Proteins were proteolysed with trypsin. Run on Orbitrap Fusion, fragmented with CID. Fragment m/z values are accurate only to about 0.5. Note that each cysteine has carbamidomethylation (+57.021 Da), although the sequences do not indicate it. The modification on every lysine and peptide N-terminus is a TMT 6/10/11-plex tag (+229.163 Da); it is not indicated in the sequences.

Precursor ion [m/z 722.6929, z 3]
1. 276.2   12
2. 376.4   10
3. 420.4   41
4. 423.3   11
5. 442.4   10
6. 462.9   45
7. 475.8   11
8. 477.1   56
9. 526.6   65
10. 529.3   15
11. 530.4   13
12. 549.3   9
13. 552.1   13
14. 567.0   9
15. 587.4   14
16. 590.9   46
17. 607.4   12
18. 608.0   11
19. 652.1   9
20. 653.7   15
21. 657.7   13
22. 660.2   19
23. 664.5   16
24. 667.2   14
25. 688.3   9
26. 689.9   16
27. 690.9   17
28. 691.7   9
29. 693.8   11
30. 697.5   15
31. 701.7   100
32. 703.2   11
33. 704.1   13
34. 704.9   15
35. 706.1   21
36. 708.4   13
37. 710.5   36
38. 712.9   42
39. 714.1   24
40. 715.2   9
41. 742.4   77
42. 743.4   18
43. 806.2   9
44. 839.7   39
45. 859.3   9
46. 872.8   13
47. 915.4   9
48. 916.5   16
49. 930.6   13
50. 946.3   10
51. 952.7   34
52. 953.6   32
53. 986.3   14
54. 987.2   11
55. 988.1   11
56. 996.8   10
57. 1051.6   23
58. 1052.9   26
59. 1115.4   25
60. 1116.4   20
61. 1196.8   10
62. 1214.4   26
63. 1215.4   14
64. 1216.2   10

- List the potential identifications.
  IVVSNPIVEM[+15.9949]DGDEM[+15.9949]TR
ID confidence: 99%

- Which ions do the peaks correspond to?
  276.2	y2
423.3	y3
667.2	y5
986.3	y8
1115.4	y9
1214.4	y10
608.0	y10++
712.9	y12++
442.4	b2
742.4	b5
952.7	b7
1051.6	b8
526.6	b8++
590.9	b9++
420.4	y7++ or b6++
664.5	b10++ or y11++
743.4	b5 isotope
1116.4	y9 isotope
1215.4	y10 isotope

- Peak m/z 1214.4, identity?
  The peak at m/z 1214.4 comes from y10, that is, the last 10 residues (VEMDGDEMTR), charge 1+.